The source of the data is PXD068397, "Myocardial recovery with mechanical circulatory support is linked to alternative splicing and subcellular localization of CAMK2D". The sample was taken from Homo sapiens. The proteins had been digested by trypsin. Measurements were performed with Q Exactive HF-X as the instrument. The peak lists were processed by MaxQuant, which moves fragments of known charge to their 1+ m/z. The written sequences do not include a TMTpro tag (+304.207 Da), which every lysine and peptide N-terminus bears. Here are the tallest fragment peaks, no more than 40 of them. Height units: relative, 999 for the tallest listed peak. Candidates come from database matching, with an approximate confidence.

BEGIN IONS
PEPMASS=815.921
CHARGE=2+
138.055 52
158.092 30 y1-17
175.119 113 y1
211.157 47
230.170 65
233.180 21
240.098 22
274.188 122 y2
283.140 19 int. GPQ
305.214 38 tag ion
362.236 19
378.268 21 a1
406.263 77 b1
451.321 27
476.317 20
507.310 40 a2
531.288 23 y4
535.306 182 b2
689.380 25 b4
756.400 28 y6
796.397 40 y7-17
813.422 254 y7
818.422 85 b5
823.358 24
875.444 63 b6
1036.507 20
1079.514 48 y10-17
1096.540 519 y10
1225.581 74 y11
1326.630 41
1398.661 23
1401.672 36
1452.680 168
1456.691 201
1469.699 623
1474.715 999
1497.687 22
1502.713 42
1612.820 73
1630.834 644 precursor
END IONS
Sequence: TEPGEGPQQEVR, 99%
PTMs: only the fixed ones | Elemental formula: C62[13C]7H112N18[15N]2O25 | Calculated monoisotopic mass: 1629.8283 Da | Bonds covered: 8 of 11 | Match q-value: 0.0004 | Protein match: Striated muscle preferentially expressed protein kinase (SPEG, Q15772) | Residues: 580-591 | Organism: Homo sapiens | Residues the ladder does not order: P3-G4, P7-Q8, Q9-E10